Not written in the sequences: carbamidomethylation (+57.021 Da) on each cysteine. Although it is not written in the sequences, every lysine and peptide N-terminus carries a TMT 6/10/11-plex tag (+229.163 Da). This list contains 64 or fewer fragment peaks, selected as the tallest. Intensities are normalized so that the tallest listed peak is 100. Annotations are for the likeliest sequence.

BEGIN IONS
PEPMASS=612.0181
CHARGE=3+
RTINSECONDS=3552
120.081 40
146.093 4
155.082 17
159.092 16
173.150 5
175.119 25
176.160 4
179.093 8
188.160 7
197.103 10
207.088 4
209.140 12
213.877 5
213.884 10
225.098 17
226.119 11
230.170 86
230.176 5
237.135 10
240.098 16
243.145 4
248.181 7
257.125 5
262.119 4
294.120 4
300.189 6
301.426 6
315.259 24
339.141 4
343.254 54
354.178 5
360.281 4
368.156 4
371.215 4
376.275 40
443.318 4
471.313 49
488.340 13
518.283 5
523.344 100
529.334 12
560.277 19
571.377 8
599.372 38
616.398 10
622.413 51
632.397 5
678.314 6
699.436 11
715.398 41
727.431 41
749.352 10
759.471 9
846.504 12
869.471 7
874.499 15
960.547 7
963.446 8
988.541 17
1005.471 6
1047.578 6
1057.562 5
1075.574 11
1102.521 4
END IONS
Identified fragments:
- y1 +K, 376.275
- y2 +F, 523.344
- y3 +V, 622.413
- y4 +H, 759.471
- y5 +S, 846.504
- y6 +N, 960.547
- b1 +L, 343.254
- b2 +Q, 471.313
- b3 +Q, 599.372
- b4 +Q, 727.431
- b5 +F, 874.499
- b6 +N, 988.541
- b7 +S, 1075.574
- b7-H2O, 1057.562
- a1, 315.259
- a2, 443.318
- a3, 571.377
- a4, 699.436
- a7, 1047.578
- internal-SH-CO, 197.103
- internal-SH-H2O, 207.088
- internal-HV-CO, 209.140
- internal-SH, 225.098
- internal-HV, 237.135
- internal-QQ, 257.125
- internal-FN, 262.119
- internal-NSH, 339.141
- Imm-F, 120.081
- cleaved tag, 230.170
Proposed peptides: {"LQQQFNSHVFK": 0.99}
Mods: only the fixed ones
Calculated monoisotopic mass: 1833.0303 Da
Intensity explained: 68%
Bond coverage: 10 of 10
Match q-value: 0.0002
Protein match: Unconventional myosin-Vb (Myo5b, P21271)
Taxon: Mus musculus
Measured neutral mass: 1833.032 Da

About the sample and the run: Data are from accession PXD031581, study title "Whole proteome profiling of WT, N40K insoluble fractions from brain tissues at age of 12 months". This one is from Mus musculus. Sample conditions: run type: fraction series; material: hippocampus; time: 12 months of age; extract: RIPA-insoluble fraction (8 M urea, 2% SDS); tmt mix: wild type and N40K transgenic; fraction: 25. Enzyme: trypsin. Instrument = Q Exactive HF; fragmentation = HCD.